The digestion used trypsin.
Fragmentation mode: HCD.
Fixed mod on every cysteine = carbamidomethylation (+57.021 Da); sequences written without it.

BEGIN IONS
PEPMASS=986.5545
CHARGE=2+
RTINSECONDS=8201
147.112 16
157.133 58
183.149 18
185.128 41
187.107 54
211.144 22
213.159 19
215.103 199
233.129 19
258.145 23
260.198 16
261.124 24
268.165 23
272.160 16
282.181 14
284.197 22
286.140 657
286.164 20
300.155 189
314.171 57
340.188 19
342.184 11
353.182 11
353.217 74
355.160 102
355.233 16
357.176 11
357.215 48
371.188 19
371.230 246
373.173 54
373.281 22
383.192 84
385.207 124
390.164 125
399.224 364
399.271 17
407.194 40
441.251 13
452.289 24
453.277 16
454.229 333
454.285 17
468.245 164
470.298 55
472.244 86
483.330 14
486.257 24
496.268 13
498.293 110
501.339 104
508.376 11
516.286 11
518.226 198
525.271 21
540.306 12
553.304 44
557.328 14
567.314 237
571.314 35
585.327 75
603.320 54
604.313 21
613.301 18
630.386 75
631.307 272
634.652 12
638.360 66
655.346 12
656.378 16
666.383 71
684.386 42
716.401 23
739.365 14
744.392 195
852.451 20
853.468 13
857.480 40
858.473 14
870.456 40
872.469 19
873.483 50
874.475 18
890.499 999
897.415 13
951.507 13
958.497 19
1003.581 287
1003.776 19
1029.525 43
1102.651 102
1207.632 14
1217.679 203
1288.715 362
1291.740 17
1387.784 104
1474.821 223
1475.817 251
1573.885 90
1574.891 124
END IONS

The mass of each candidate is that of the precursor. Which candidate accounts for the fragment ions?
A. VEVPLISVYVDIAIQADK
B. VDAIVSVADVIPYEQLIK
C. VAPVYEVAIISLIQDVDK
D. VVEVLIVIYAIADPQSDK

Answer: B, VDAIVSVADVIPYEQLIK.

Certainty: very high, 99%
Annotated peaks: {"y1 +K": 147.11, "y2 +I": 260.20, "y3 +L": 373.28, "y4 +Q": 501.34, "y5 +E": 630.39, "y7 +PY": 890.50, "y8 +I": 1003.58, "y9 +V": 1102.65, "y10 +D": 1217.68, "y11 +A": 1288.72, "y12 +V": 1387.78, "y13 +S": 1474.82, "y14 +V": 1573.89, "b2 +VD": 215.10, "b3 +A": 286.14, "b4 +I": 399.22, "b5 +V": 498.29, "b6 +S": 585.33, "b9 +VAD": 870.46, "y4-H2O": 483.33, "b6-H2O": 567.31, "b7-H2O": 666.38, "b9-H2O": 852.45, "b10-H2O": 951.51, "a2": 187.11, "a3": 258.15, "a4": 371.23, "a5": 470.30, "a6": 557.33, "internal AI-CO": 157.13, "internal IP-CO": 183.15, "internal AI": 185.13, "internal IP": 211.14, "internal IV": 213.16, "internal PY-CO": 233.13, "internal PY": 261.12, "internal AIV": 284.20, "internal DAI": 300.16, "internal QLI": 355.23, "internal VSVA": 357.22, "internal SVAD": 373.17, "internal VADV": 385.21, "internal PYE": 390.16, "internal PYEQ": 518.23, "internal PYEQL": 631.31, "internal PYEQLI": 744.39, "y13 isotope": 1475.82, "y14 isotope": 1574.89}